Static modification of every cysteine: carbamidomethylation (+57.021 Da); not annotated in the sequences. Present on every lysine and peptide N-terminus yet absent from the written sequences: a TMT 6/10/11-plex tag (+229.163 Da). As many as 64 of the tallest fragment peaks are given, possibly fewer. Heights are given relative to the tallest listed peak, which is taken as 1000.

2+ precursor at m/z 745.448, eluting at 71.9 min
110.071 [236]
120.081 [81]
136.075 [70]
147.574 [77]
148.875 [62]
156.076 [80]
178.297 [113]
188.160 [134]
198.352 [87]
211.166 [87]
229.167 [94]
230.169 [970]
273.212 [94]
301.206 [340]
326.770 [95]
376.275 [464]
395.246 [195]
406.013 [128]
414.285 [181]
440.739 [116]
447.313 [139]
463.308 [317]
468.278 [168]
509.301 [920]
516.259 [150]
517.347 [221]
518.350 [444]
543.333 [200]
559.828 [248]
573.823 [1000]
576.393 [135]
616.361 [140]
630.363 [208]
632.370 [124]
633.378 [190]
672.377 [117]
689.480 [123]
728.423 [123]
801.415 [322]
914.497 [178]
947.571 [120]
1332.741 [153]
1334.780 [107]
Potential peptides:
- ALEEELLSK | 99%
Chemical formula: C61[13C]8H118N12[15N]2O21
Calculated mass: 1488.8805 Da
Backbone bonds with an ion: 8 of 8
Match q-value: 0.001
Measured neutral mass: 1488.881 Da
What each peak is:
m/z 376.275: y1
m/z 463.308: y2
m/z 576.393: y3
m/z 689.480: y4
m/z 947.571: y6
m/z 301.206: b1
m/z 414.285: b2
m/z 543.333: b3
m/z 672.377: b4
m/z 801.415: b5
m/z 914.497: b6
m/z 273.212: a1
m/z 230.169: cleaved tag

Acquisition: Species in the dataset: Homo sapiens and Mus musculus. Sample details: method: TMT isobaric labelling, high pH reversed-phase fractionation, nanoLC-MS/MS DDA; fraction: fraction 10. For digestion, trypsin was used. The spectra were recorded with HCD fragmentation.